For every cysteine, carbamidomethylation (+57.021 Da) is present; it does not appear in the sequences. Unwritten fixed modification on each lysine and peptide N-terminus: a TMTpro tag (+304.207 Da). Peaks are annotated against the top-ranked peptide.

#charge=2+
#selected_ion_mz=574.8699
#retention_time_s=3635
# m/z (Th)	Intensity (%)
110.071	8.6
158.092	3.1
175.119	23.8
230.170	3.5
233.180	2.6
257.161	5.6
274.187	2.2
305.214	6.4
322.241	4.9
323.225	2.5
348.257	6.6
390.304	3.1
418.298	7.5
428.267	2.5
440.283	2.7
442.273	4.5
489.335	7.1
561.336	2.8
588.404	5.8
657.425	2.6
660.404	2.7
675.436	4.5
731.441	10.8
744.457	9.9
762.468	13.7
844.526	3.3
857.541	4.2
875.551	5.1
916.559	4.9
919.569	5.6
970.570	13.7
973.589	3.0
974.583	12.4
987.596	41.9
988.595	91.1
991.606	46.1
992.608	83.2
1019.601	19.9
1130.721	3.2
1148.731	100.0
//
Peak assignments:
y1 +R	175.119
y2 +V	274.187
y5 +SSI	561.336
y6 +V	660.404
y7 +A	731.441
b1 +L	418.298
b2 +A	489.335
b3 +V	588.404
b4 +S	675.436
b5 +S	762.468
b6 +I	875.551
y1-NH3	158.092
y2-NH3	257.161
b4-H2O	657.425
b5-H2O	744.457
b6-H2O	857.541
a1	390.304
parent	1148.731
cleaved tag	305.214
Peptide: LAVSSIVR
Conf.: confident
Chemical formula: C45[13C]7H94N12[15N]2O14 | Precursor mass error: +0.3 ppm | Intensity explained: 38% | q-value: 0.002 | Protein match: Phosphatidate cytidylyltransferase, mitochondrial (Tamm41, D3ZKT0) | Residues: 291-298 | Neutral mass: 1147.725 Da | Order taken from the database: none

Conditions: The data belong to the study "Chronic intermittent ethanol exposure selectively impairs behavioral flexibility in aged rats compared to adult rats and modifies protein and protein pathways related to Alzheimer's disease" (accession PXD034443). The sample material stems from Rattus norvegicus. Conditions of this sample: material: hippocampus; time: aged (70 weeks old at start); tmt mix: ethanol gavage and water gavage rats; fraction: 14. Peptides were produced with trypsin as the protease. Data acquired on Q Exactive HF.